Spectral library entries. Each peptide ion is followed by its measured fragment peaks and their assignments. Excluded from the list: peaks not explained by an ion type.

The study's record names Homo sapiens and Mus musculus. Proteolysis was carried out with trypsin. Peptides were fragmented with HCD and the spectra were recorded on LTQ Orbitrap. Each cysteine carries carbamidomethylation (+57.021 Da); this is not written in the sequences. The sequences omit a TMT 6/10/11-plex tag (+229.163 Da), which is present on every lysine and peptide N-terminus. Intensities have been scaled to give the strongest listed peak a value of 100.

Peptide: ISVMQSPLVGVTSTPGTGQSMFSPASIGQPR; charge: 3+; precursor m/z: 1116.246
155.081 8 int(PG)
157.097 8 int(VG)
175.119 10 y1
183.149 19 int(PL-CO)
185.092 5 int(SP)
201.123 6 int(VT)
211.144 18 int(PL)
230.170 20 tag ion
238.118 9 int(TPG-H2O)
255.145 22 y2-NH3
256.129 15 int(TPG)
258.144 7 int(GVT)
272.171 30 y2
298.176 6 int(SPL)
310.212 6 int(PLV)
313.150 5 int(QSP)
315.259 7 a1
343.254 18 b1
367.233 7 int(PLVG)
430.286 25 b2
441.209 10 int(PGTGQ)
457.251 26 y4
501.360 10 a3
511.343 6 b3-H2O
528.240 6 int(PGTGQS)
529.354 48 b3
570.335 9 y5
657.366 11 y6
660.395 56 b4
760.458 12 a5
788.453 70 b5
825.456 42 y8
847.490 13 a6
857.474 47 b6-H2O
875.484 100 b6
912.488 28 y9
1057.626 14 a8
1059.556 24 y10
1085.621 46 b8
1156.695 6 a9
1184.689 22 b9
1190.596 12 y11
1241.708 20 b10
1277.627 20 y12
1340.777 6 b11
1405.685 5 y13
1462.705 11 y14
1620.773 5 y16
1621.776 5 y16 iso1
1700.812 6 y17-NH3
1717.826 38 y17
1718.830 44 y17 iso1
Estimated confidence: near certain

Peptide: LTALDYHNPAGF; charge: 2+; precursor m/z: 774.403
110.071 35 imm. H
120.081 2 imm. F
136.075 12 imm. Y
141.102 7 int(PA-CO)
166.086 3 y1
169.097 9 int(PA)
212.102 4 int(NP)
223.107 3 y2
226.118 4 int(PAG)
230.170 43 tag ion
252.109 9 int(HN)
273.134 2 int(YH-CO)
294.144 2 y3
301.129 5 int(YH)
315.259 10 a1
343.254 16 b1
391.197 7 y4
415.172 3 int(YHN)
444.302 12 b2
487.344 3 a3
515.339 17 b3
522.289 4 b7^2
579.310 6 b8^2
600.428 2 a4
628.422 11 b4
743.449 100 b5
878.517 11 a6
906.512 36 b6
Estimated confidence: near certain